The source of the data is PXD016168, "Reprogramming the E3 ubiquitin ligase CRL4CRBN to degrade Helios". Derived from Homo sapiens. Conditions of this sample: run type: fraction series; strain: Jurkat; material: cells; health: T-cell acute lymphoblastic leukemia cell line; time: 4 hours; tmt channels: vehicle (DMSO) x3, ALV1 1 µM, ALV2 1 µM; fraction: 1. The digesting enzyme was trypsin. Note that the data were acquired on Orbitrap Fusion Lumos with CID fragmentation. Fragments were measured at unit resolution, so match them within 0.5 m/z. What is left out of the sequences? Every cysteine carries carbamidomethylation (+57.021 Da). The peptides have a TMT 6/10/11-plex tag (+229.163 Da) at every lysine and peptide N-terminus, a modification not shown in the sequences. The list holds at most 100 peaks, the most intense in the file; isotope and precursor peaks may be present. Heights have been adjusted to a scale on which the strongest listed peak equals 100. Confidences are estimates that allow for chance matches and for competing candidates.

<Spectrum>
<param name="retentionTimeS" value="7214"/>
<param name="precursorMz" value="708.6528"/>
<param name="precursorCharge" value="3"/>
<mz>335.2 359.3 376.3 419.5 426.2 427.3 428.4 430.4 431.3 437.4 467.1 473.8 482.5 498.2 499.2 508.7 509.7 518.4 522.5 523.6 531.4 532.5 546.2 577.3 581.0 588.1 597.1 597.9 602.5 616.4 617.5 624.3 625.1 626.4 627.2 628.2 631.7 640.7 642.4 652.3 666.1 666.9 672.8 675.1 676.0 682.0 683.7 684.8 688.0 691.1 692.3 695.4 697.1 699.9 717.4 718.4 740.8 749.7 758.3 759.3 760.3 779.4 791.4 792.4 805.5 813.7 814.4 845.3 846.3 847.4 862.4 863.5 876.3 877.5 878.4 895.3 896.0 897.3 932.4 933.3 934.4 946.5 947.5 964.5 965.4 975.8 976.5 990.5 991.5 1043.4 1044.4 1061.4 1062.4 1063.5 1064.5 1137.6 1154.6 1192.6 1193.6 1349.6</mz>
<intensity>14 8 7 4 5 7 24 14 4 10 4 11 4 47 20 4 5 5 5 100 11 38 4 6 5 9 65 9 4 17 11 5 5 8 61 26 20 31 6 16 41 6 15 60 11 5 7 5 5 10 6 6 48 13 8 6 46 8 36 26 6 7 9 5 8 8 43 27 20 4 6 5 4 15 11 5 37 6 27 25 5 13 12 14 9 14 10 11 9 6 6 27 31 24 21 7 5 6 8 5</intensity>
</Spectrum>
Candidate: SLWTCSVESSMEYCR
Probability: 99%
Mods: only the fixed ones
Formula: C86[13C]4H139N22[15N]O30S3
Theoretical neutral mass: 2122.9325 Da
Mass error: +1.9 ppm
Matched intensity: 40%
Bonds covered: 12 of 14
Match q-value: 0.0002
Protein: Integrator complex subunit 13 (INTS13, Q9NVM9)
Position in protein: 50-64
Species: Homo sapiens
Measured neutral mass: 2122.937 Da
Peak identities:
* 597.1 = b8^2+
* 627.2 = y4
* 675.1 = b10-H2O^2+
* 498.2 = y3
* 532.5 = b7^2+
* 758.3 = y5
* 640.7 = b9^2+
* 845.3 = y6
* 1061.4 = y8
* 932.4 = y7
* 628.2 = y4 M+1
* 499.2 = y3 M+1
* 616.4 = b3
* 877.5 = b5
* 335.2 = y2
* 964.5 = b6
* 430.4 = b2
* 946.5 = b6-H2O
* 531.4 = y8^2+
* 878.4 = b5 M+1
* 965.4 = b6 M+1
* 813.7 = b12^2+
* 717.4 = b4
* 1192.6 = b8
* 1043.4 = y8-H2O
* 624.3 = y10^2+
* 431.3 = b2 M+1